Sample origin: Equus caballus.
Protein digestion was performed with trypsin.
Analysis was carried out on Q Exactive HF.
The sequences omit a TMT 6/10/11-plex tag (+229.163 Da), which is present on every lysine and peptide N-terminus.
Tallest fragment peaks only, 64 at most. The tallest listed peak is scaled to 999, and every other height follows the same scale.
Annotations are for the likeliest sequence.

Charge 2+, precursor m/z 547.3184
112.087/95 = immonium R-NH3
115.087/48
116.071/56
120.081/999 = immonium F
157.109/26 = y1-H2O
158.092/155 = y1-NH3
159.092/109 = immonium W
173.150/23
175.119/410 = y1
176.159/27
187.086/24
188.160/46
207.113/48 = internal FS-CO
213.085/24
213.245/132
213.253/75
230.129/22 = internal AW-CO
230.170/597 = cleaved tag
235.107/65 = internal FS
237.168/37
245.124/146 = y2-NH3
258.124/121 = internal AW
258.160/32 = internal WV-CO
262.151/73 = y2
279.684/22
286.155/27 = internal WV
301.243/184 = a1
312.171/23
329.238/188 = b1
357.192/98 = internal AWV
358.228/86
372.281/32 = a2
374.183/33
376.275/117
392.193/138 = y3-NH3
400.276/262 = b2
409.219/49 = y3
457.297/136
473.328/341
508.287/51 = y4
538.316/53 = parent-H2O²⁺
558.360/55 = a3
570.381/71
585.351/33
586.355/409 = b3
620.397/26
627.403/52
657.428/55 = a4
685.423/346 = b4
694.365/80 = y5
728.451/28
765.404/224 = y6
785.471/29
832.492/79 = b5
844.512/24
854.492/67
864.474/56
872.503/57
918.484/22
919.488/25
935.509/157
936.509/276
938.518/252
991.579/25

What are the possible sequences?
VAWVFSR
Probability correct: 0.99

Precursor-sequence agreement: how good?
The error is -5.5 ppm, given a calculated m/z of 547.3214.